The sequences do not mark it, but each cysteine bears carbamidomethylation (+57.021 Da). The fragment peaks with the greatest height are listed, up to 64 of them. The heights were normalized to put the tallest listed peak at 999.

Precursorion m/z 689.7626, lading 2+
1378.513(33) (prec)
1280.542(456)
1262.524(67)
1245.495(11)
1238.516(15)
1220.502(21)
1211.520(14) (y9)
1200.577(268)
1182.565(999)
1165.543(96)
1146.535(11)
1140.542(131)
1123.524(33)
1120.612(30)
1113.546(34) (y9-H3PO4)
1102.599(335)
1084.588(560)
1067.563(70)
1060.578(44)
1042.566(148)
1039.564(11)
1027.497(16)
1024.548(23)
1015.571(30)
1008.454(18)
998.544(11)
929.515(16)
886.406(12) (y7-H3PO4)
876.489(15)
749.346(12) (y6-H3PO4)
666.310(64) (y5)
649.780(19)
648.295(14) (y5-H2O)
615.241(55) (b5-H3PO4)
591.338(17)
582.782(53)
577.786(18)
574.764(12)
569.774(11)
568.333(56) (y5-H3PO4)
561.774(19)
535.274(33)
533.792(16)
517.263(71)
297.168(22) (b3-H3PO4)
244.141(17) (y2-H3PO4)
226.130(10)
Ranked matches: {"S[+79.9663]ARHT[+79.9663]PARS[+79.9663]R": 0.90}
Modified residues: phosphorylation on S1, phosphorylation on T5 and phosphorylation on S9
Formula: C45H82N21O23P3
Calculated mass: 1377.5105 Da
Intensity explained: 8%
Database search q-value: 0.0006
Organism: Homo sapiens
Observed mass: 1377.511 Da

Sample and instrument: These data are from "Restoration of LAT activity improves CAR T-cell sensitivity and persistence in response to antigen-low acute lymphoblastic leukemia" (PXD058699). Organism(s): Homo sapiens. Peptides were generated by digestion with trypsin. The mass spectrometer used for acquisition was Q Exactive HF-X. The peak lists were processed by MaxQuant, which moves fragments of known charge to their 1+ m/z.